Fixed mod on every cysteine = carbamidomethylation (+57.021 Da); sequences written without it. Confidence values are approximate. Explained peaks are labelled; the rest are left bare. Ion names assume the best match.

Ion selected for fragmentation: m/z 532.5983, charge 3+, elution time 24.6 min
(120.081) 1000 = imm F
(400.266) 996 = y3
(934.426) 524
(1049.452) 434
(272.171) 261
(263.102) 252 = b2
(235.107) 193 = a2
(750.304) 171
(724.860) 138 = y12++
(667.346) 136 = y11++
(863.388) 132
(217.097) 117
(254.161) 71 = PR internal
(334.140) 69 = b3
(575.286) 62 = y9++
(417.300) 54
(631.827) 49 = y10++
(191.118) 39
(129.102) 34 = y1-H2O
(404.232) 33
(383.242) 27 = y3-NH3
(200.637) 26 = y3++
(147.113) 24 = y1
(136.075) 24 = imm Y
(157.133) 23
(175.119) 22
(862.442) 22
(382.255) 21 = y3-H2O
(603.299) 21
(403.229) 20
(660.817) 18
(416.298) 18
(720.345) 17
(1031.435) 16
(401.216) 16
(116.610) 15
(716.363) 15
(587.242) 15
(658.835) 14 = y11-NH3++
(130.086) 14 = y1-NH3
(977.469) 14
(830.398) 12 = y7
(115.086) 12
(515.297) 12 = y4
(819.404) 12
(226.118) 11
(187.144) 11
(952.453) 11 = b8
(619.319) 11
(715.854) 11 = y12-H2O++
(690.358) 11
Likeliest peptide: FDAIYRGEEDPRK
Assignment confidence: 99%
Modifications: none | Formula: C70H106N20O23 | Explained intensity: 61% | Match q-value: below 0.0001 | Observed mass: 1594.773 Da

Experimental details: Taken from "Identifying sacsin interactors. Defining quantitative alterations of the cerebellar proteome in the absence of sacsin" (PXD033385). Species listed for the study: Homo sapiens and Mus musculus. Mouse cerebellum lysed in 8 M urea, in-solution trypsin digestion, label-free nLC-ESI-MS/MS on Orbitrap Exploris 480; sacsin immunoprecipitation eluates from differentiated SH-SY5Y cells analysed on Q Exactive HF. Proteins were digested with trypsin. Peptide fragmentation: HCD.